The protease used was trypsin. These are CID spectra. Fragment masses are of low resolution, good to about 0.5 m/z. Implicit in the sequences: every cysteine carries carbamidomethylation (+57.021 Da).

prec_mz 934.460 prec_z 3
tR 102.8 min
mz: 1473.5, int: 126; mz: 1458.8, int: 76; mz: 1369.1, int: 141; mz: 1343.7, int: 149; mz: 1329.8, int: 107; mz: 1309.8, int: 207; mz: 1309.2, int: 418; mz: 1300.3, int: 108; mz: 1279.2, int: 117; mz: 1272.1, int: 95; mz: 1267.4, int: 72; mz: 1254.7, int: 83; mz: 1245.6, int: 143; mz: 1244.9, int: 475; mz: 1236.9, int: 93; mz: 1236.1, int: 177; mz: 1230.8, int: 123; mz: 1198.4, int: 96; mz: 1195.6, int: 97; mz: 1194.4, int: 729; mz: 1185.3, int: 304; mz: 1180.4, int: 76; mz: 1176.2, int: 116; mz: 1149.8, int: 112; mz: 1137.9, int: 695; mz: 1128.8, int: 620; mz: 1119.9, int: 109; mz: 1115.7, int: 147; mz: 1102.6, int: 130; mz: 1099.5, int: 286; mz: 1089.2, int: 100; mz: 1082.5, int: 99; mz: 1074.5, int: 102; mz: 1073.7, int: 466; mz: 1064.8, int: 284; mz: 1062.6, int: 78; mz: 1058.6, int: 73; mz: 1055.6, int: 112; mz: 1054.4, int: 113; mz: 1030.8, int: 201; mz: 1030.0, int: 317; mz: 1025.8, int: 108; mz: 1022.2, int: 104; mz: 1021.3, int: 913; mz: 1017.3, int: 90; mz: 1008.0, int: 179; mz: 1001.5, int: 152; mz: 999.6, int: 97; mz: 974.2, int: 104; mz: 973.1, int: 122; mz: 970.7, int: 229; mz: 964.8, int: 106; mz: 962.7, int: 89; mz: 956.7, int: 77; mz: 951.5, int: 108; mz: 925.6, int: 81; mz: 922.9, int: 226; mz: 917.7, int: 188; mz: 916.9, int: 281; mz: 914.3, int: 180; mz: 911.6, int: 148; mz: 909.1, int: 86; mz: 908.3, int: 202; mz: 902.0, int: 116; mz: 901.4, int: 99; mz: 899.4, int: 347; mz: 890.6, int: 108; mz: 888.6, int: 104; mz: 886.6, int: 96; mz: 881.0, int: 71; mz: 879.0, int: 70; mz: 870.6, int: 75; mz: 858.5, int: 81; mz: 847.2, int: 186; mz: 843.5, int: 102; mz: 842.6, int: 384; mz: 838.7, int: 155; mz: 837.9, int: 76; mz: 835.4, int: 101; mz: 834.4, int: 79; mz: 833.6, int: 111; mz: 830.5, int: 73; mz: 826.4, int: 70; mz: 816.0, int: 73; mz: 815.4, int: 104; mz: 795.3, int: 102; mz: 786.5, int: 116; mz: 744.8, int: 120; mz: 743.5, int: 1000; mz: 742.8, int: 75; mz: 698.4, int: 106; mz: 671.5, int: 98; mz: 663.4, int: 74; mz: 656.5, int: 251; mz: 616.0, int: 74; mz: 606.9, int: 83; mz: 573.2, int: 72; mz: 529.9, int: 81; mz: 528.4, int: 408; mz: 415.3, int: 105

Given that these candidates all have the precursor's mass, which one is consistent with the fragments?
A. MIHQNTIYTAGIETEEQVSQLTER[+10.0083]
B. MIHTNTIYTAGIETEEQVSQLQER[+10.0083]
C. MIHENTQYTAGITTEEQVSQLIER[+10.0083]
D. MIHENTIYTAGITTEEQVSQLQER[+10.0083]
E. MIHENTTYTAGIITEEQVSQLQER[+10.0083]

A: MIHQNTIYTAGIETEEQVSQLTER[+10.0083]. Tally of matched b and y ions: 27 for A, 10 for B, 8 for C, 7 for D and 6 for E.

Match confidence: 0.99
Fragment assignments:
743.5  y_6
1021.3  b_18-H2O 2+
1194.4  b_21 2+
1137.9  b_20 2+
1128.8  b_20-H2O 2+
1244.9  b_22 2+
1073.7  b_19 2+
1309.2  b_23 2+
528.4  y_4
842.6  y_7
1030.0  b_18 2+
1185.3  b_21-H2O 2+
1064.8  b_19-H2O 2+
656.5  y_5
970.7  y_8
1001.5  b_8
1102.6  b_9
1230.8  b_11
1279.2  y_22 2+
786.5  y_13 2+
1300.3  b_23-H2O 2+
1329.8  y_11
415.3  y_3
843.5  y_7 iso1
901.4  y_16 2+
1458.8  y_12
663.4  b_12-H2O 2+
616.0  b_11 2+